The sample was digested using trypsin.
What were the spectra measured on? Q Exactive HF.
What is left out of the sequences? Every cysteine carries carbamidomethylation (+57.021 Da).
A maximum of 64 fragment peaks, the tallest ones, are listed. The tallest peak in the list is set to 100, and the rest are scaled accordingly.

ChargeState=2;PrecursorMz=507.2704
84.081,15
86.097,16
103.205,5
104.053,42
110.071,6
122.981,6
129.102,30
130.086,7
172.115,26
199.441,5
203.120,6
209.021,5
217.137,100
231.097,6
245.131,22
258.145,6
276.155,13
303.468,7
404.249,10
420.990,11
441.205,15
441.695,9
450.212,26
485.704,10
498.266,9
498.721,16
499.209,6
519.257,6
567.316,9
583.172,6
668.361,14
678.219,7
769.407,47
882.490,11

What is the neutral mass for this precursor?
1012.526 Da. Working: subtract the proton mass 1.00728 from the m/z, then multiply by 2.

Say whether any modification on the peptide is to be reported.
No, nothing to report.

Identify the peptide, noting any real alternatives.
#1 MLTTYKEK, 0.99

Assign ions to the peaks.
imm(K-NH3) at 84.08; imm(L/I) at 86.10; imm(M) at 104.05; y1-H2O at 129.10; y1-NH3 at 130.09; a2 at 217.14; b2 at 245.13; y2-H2O at 258.15; y2 at 276.16; y3 at 404.25; precursor-H2O 2+ at 498.27; y4 at 567.32; y5 at 668.36; y6 at 769.41; y7 at 882.49

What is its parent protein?
Chaperone protein HtpG (htpG, A0ABN3ZK14), residues 474 to 481.

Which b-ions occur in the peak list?
b2.

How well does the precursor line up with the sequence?
Since the calculated m/z is 507.2704, the error works out to -0.1 ppm.